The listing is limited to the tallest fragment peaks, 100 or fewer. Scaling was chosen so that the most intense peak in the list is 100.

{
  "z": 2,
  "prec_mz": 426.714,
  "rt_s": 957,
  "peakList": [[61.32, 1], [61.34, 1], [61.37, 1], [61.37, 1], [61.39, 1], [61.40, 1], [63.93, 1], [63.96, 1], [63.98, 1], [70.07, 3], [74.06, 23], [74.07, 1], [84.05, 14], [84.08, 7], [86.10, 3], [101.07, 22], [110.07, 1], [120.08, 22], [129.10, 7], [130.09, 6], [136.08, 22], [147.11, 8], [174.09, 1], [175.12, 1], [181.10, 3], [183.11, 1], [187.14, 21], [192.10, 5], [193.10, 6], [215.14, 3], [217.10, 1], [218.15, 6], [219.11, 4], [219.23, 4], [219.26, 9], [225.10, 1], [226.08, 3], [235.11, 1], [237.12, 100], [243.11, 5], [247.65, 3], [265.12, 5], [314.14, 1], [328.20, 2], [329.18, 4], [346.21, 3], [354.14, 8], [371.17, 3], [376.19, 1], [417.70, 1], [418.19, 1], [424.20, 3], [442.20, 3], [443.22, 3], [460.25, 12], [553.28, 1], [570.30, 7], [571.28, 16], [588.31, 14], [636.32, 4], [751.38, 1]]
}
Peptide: TYQNQAK 0.99
Mods: none
Formula: C36H57N11O13
Theoretical neutral mass: 851.4137 Da
Share of listed intensity explained: 68%
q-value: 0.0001
Source protein: Glycogen phosphorylase (Glyp, Q9XTL9)
Stretches of unproven order: none
Peak identities: 74.06 (a1), 84.05 (immonium Q-NH3), 84.08 (immonium K-NH3), 101.07 (immonium Q), 129.10 (y1-H2O), 130.09 (y1-NH3), 136.08 (immonium Y), 147.11 (y1), 218.15 (y2), 237.12 (a2), 243.11 (QN internal), 265.12 (b2), 314.14 (NQA internal), 328.20 (y3-H2O), 329.18 (y3-NH3), 346.21 (y3), 371.17 (QNQ internal), 376.19 (y6++), 442.20 (QNQA internal), 443.22 (y4-NH3), 460.25 (y4), 571.28 (y5-NH3), 588.31 (y5), 751.38 (y6)

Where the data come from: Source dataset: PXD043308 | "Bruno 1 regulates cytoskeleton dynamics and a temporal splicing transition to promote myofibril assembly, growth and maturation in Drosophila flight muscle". This sample is of Drosophila melanogaster origin. Experimental condition: material: flight muscle. Cleavage enzyme: trypsin. These are HCD spectra acquired on Q Exactive HF.